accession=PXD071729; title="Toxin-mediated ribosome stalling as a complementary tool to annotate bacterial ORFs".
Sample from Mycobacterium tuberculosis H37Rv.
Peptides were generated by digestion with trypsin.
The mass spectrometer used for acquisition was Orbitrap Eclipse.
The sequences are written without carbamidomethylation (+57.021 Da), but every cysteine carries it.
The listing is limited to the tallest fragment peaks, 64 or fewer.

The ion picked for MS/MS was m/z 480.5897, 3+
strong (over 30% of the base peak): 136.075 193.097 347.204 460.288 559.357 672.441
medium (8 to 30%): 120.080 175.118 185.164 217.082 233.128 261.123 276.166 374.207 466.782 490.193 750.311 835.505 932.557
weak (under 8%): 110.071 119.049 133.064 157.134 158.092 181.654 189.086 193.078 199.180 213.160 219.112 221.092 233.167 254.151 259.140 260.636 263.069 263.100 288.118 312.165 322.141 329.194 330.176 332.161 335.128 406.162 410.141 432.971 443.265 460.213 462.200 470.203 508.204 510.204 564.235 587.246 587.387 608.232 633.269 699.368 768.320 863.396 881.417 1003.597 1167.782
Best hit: GYTDAPYLVLATR
How sure: 99%
Chemical formula: C66H102N16O20 | Calculated mass: 1438.7456 Da | Precursor error: +1.1 ppm | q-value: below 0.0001 | Protein match: DNA gyrase subunit A (gyrA, P9WG47) | Residues: 616-628 | Protein's organism: Mycobacterium tuberculosis | Measured neutral mass: 1438.747 Da
Assigned peaks:
ion	m/z
Y immonium	136.08
y(1)-NH3	158.09
y(1)	175.12
internal LV-CO	185.16
internal TD-CO	189.09
a(2)	193.10
internal LV	213.16
internal TD	217.08
b(2)	221.09
internal PY-CO	233.13
y(2)-NH3	259.14
internal PY	261.12
y(2)	276.17
internal TDA	288.12
b(3)	322.14
y(3)-H2O	329.19
y(3)-NH3	330.18
internal APY	332.16
y(3)	347.20
internal PYL	374.21
y(4)-NH3	443.27
y(4)	460.29
y(8)^2	466.78
b(5)-H2O	490.19
b(5)	508.20
y(5)	559.36
b(6)-H2O	587.25
y(6)	672.44
b(7)-H2O	750.31
b(7)	768.32
y(7)	835.51
b(8)-H2O	863.40
y(8)	932.56
y(9)	1003.60